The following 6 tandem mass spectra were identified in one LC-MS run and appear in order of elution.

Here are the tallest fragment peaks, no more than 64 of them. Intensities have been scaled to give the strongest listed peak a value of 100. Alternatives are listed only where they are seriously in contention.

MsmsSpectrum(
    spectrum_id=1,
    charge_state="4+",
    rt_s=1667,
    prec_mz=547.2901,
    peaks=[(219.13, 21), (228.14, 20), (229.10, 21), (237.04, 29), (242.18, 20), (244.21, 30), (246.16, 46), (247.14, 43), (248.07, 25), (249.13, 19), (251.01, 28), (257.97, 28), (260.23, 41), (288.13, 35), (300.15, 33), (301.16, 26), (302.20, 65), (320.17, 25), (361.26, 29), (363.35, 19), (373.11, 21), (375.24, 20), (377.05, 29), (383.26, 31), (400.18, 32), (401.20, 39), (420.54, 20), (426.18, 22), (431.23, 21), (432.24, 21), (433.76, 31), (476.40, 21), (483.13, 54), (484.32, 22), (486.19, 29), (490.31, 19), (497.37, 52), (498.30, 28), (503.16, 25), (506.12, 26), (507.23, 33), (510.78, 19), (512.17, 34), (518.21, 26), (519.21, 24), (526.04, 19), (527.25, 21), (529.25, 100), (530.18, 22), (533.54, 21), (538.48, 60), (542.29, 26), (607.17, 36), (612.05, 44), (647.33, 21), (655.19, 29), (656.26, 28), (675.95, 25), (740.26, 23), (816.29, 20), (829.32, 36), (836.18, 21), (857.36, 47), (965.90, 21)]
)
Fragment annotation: 857.36 = b8; 612.05 = b11++; 607.17 = y5; 655.19 = b6; 257.97 = b2; 542.29 = b5; 506.12 = y4; 675.95 = b13++; 740.26 = b14++; 647.33 = b12++; 836.18 = y7
Plausible peptides:
* TRNIGIMAHIDAGKTTTTER, 99%
Backbone bonds with an ion: 10 of 19 | Neutral mass: 2185.131 Da

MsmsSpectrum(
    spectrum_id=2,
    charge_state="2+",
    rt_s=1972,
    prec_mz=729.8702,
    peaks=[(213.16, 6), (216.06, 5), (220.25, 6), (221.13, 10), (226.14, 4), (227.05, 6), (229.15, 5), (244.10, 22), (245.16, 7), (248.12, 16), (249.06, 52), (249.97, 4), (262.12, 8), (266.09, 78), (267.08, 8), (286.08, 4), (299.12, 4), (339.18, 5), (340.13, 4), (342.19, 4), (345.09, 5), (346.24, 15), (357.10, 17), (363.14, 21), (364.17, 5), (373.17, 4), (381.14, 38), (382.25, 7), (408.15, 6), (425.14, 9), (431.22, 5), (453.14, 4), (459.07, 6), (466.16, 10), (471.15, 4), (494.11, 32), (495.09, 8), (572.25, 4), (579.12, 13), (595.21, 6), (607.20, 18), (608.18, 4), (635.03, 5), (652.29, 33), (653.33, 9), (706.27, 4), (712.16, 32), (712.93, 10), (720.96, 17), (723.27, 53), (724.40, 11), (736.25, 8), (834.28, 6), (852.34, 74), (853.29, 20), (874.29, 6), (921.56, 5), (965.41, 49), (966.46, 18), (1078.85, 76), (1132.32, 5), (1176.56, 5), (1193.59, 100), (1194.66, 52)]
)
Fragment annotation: 1193.59 = y11; 266.09 = b2; 852.34 = y8; 723.27 = y7; 1194.66 = y11 isotope; 249.06 = b2-NH3; 965.41 = y9; 381.14 = b3; 652.29 = y6; 494.11 = b4; 244.10 = y2-H2O; 363.14 = b3-H2O; 853.29 = y8 isotope; 607.20 = b5; 966.46 = y9 isotope; 720.96 = precursor-H2O++; 248.12 = b2-H2O; 724.40 = y7 isotope; 466.16 = a4; 425.14 = y3; 653.33 = y6 isotope; 736.25 = b6; 262.12 = y2; 495.09 = b4 isotope; 382.25 = b3 isotope; 408.15 = y3-NH3; 834.28 = y8-H2O; 595.21 = y5; 1176.56 = y11-NH3; 706.27 = y7-NH3; 608.18 = b5 isotope
Plausible peptides:
* HQDLIEAGGLYSR, 99%
Backbone bonds with an ion: 9 of 12 | Neutral mass: 1457.726 Da

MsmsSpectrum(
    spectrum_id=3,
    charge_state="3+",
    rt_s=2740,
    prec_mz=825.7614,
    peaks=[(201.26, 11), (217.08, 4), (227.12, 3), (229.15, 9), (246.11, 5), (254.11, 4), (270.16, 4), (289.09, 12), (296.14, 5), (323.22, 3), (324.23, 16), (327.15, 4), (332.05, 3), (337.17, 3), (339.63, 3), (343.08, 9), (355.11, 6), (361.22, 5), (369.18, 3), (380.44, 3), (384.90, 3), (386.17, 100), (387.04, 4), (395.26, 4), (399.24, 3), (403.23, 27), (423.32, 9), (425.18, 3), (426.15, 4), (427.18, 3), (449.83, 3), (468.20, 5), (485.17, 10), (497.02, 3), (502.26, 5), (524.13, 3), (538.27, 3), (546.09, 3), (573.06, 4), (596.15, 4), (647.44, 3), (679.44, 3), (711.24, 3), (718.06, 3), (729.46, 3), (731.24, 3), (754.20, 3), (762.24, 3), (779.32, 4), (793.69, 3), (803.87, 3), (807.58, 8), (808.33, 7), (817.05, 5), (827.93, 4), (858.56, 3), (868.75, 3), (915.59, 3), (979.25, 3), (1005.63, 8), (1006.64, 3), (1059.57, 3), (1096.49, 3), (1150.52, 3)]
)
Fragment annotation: 324.23 = b6++; 858.56 = y16++
Plausible peptides:
* GILSFELGADGTGGQHLYLNEKR, 90%
Backbone bonds with an ion: 2 of 22 | Neutral mass: 2474.262 Da

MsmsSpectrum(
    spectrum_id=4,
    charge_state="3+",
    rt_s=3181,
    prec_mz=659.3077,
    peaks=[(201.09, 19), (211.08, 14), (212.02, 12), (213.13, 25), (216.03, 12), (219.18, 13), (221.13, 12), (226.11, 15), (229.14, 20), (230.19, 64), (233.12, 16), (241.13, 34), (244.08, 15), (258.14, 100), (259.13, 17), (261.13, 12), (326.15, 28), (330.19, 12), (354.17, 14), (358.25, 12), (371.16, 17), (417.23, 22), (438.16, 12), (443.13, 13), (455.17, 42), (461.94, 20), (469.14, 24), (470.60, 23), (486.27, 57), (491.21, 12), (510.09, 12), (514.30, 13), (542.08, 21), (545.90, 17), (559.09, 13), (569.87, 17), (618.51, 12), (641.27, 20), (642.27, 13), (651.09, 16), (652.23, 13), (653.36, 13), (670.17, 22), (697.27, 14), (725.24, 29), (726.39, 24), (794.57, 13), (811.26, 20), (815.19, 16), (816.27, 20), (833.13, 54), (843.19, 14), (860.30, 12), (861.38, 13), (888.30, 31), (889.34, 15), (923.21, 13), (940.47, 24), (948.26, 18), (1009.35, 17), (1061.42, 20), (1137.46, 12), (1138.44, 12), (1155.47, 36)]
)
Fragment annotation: 888.30 = y8; 725.24 = y7; 542.08 = b5; 889.34 = y8 isotope; 559.09 = y10++; 443.13 = b4; 860.30 = b8; 510.09 = y4
Plausible peptides:
* LAEEVFGNPMYGTGMFGR, 90%
Backbone bonds with an ion: 6 of 17 | Neutral mass: 1974.901 Da

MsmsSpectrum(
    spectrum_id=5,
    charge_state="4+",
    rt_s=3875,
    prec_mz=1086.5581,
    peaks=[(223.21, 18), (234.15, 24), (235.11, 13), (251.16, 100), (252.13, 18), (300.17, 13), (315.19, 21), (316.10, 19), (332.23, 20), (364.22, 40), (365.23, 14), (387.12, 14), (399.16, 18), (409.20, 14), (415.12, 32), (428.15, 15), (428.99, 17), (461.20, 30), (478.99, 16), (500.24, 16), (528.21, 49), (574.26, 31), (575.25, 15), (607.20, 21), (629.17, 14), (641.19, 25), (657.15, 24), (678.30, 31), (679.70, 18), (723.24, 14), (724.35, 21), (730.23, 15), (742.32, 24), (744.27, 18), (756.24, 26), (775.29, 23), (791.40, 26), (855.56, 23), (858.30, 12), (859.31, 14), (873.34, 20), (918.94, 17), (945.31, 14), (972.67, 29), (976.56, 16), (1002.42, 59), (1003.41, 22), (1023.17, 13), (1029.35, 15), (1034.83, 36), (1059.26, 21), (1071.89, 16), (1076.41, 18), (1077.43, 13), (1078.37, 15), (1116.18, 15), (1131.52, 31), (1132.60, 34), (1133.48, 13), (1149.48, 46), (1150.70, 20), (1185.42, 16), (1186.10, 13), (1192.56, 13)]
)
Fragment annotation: 251.16 = b2; 364.22 = b3; 678.30 = b7; 1131.52 = y10 or y20++; 461.20 = b4-H2O; 791.40 = b8; 607.20 = b6; 223.21 = a2; 723.24 = y6; 409.20 = y3; 365.23 = b3 isotope
Plausible peptides:
* LHIDGAAIGNNEGITLPHEELAALYDHAEFPVIVSNLFDK, 90%
Backbone bonds with an ion: 7 of 39 | Neutral mass: 4342.203 Da

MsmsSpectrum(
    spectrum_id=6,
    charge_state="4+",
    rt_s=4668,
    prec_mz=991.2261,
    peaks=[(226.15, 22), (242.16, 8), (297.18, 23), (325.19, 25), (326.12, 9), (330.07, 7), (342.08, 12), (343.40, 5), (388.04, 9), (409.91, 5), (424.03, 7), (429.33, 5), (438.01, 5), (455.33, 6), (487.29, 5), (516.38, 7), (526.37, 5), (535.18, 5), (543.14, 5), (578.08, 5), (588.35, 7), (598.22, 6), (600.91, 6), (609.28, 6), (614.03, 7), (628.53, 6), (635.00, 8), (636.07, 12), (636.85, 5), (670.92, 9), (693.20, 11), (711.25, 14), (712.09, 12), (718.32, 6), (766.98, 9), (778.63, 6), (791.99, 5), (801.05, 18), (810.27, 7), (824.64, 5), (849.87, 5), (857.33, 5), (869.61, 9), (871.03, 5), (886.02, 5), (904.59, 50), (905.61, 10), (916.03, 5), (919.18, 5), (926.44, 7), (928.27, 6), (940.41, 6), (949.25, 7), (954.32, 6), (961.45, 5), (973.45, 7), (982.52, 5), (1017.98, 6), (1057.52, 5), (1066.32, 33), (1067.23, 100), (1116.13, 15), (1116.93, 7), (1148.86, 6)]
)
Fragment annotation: 904.59 = y15++; 1066.32 = y19++; 801.05 = b15-H2O++; 1116.13 = y20++; 693.20 = b13++; 869.61 = y7; 388.04 = b4; 598.22 = y4; 1017.98 = y18++; 487.29 = b5
Plausible peptides:
* DSNAVYQHGIDALFSIVPGAVPLEDAFEHAAEYMER, 90%
Backbone bonds with an ion: 9 of 35 | Neutral mass: 3960.875 Da

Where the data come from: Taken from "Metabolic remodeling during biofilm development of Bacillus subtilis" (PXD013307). The origin of the sample is Bacillus subtilis subsp. subtilis NCIB 3610 = ATCC 6051 = DSM 10. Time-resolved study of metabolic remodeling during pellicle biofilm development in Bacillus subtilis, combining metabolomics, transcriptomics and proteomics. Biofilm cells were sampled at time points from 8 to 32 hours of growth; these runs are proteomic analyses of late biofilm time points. Cell pellets lysed in 6 M guanidine HCl with heating, methanol precipitation, reduction/alkylation (TCEP/CAA) in urea, overnight trypsin digestion, Strata-X desalting; peptides analysed by nanoLC-MS/MS on Orbitrap instruments. Sample details: strain: NCIB 3610; material: pellicle biofilm cells; time: 32 h. enzyme=trypsin. Fragmentation: HCD. Fragments were measured at unit resolution, so match them within 0.5 m/z.